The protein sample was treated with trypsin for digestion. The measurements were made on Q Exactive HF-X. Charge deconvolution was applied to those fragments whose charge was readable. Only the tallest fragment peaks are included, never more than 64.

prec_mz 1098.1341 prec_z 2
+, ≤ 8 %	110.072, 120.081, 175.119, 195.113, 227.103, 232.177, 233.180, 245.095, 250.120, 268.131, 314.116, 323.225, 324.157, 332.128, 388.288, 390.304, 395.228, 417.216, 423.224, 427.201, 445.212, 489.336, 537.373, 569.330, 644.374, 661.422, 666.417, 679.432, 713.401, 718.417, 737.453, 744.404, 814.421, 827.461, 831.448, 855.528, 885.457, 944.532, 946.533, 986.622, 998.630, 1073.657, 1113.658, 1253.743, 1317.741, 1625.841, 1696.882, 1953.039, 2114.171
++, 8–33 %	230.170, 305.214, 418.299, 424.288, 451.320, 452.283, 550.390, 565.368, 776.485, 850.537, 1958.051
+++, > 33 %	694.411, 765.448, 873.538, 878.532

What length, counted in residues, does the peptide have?
Its length is 14 residues.

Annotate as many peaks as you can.
m/z 451.320: y(1)
m/z 550.390: y(2)
m/z 679.432: y(3)
m/z 776.485: y(4)
m/z 873.538: y(5)
m/z 986.622: y(6)
m/z 1073.657: y(7)
m/z 1317.741: y(9)
m/z 452.283: b(1)
m/z 565.368: b(2)
m/z 694.411: b(3)
m/z 765.448: b(4)
m/z 878.532: b(5)
m/z 661.422: y(3)-18
m/z 855.528: y(5)-18
m/z 1253.743: y(9)-64
m/z 424.288: a(1)
m/z 537.373: a(2)
m/z 666.417: a(3)
m/z 737.453: a(4)
m/z 850.537: a(5)
m/z 195.113: int PP
m/z 227.103: int PE
m/z 245.095: int PM(ox)
m/z 314.116: int PM(ox)S-18
m/z 324.157: int PPE
m/z 332.128: int PM(ox)S
m/z 395.228: int SIPP
m/z 423.224: int PPEV
m/z 445.212: int IPM(ox)S
m/z 120.081: imm F
m/z 305.214: intact tag

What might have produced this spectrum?
(tmtpro)-FLEAIPM(ox)SIPPEVK(tmtpro) - probable, 95%; alternatively (tmtpro)-FLEAIP(ox)MSIPPEVK(tmtpro) - unlikely, 5%

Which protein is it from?
Alpha-1-antitrypsin (SERPINA1, P01009), residues 376 to 389.

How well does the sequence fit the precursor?
The calculated m/z comes out at 1098.1357, for an error of -1.5 ppm.